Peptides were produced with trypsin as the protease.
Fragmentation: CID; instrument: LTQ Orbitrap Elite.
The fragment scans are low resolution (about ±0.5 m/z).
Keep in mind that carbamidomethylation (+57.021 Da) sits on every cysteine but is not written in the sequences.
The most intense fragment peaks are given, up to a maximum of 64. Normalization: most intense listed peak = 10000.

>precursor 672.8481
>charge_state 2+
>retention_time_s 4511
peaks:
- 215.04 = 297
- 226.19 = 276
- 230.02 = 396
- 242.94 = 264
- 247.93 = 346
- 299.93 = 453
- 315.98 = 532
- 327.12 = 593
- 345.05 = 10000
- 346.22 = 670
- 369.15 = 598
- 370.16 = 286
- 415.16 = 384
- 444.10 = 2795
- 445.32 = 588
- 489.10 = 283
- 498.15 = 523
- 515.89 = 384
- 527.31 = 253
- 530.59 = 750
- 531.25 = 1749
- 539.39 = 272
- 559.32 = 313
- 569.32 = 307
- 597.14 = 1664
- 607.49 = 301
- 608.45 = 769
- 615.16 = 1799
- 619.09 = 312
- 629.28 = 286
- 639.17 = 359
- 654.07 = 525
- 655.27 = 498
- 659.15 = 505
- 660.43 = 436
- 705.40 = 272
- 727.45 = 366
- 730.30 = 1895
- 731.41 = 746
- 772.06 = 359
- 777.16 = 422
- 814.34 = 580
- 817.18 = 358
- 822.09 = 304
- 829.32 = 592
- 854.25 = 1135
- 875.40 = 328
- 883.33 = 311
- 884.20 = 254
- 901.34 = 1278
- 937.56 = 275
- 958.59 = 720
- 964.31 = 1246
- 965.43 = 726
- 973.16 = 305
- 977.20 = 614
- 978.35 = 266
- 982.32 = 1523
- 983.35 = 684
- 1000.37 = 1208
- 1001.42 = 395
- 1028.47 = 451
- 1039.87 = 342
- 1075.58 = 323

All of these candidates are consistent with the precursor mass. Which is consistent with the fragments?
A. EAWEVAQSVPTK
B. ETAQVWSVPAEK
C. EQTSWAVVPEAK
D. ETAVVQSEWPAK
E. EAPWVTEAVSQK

Final answer: A, EAWEVAQSVPTK. How many b and y ions does each candidate match? 15 for A, 4 for B, 3 for C, 1 for D and 3 for E.

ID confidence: secure, 99%
Peak identities: 230.02 y2-18, 327.12 y3-18, 345.05 y3, 369.15 b3-18, 415.16 y8^2, 444.10 y4, 498.15 b4-18, 531.25 y5, 597.14 b5-18, 615.16 b5, 730.30 y7, 731.41 y7 isotope, 814.34 b7, 829.32 y8, 883.33 b8-18, 901.34 b8, 982.32 b9-18, 1000.37 b9, 1001.42 b9 isotope